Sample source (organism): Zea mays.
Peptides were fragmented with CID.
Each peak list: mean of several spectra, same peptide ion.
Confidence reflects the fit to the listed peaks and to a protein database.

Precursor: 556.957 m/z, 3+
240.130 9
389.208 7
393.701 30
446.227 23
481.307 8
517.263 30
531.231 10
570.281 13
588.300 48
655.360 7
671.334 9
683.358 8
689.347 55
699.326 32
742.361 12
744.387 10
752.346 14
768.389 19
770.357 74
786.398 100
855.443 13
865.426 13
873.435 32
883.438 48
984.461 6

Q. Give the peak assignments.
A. 389.208 y5, 446.227 y6 +G, 517.263 y7 +A, 588.300 y8 +A, 689.347 y9 +T, 786.398 y10 +P, 393.701 y10^2, 531.231 b5, 699.326 b7 +PA, 770.357 b8 +A, 883.438 b9 +I, 671.334 y9-18, 768.389 y10-18, 752.346 b8-18, 865.426 b9-18, 742.361 a8, 855.443 a9, 240.130 internal PAA

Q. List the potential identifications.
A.
1. AEDSKPAAIPTAAGGGGAK (0.99)

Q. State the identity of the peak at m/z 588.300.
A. m/z 588.300 is assigned as y8, that is, the last 8 residues (AAGGGGAK), charge 1+.

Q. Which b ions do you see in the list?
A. b5, b7, b8 and b9.

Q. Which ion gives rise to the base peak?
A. mz=786.398; ion=y10; description=the last 10 residues (PTAAGGGGAK), charge 1+